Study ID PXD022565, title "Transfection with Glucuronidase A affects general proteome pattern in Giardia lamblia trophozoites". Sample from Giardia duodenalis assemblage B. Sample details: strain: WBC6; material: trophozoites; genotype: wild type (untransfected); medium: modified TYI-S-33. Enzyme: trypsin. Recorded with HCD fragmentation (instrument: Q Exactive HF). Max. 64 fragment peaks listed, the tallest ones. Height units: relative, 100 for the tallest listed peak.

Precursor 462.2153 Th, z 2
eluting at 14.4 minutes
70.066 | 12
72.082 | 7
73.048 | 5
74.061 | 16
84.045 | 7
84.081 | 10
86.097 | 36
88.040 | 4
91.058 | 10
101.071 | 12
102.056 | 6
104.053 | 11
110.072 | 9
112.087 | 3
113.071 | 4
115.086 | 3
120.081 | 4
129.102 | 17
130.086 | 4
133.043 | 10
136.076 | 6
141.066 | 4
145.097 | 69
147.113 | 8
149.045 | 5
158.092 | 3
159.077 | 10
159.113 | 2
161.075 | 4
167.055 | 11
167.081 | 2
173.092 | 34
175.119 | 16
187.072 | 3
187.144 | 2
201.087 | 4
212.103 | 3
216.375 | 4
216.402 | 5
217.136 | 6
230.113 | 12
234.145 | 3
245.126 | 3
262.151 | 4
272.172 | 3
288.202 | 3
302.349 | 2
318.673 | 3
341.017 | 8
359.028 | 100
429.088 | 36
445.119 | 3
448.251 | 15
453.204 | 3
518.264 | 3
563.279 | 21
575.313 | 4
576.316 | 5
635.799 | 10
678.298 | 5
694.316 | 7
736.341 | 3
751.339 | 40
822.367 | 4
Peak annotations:
a2 145.097
y7 751.339
b2 173.092
y5 563.279
y1 175.119
a1 74.061
y4 448.251
b3 230.113
M immonium 104.053
V immonium 72.082
y6 694.316
D immonium 88.040
y2 262.151
y1-17 158.092
b3-18 212.103
y2-17 245.126
R-17 immonium 112.087
Rank 1: TAGMDSVSR (prob. 0.99)
PTMs: none
Molecular formula: C35H62N12O15S
Monoisotopic mass: 922.4178 Da
Mass error: -1.9 ppm
Matched intensity: 39%
Bonds covered: 6 of 8
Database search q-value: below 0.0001
Protein match: Uncharacterized protein (QR46_0490, A0A132NZL4)
Precursor neutral mass: 922.416 Da
Order not fixed by the main ion series: T1-A2, S6-V7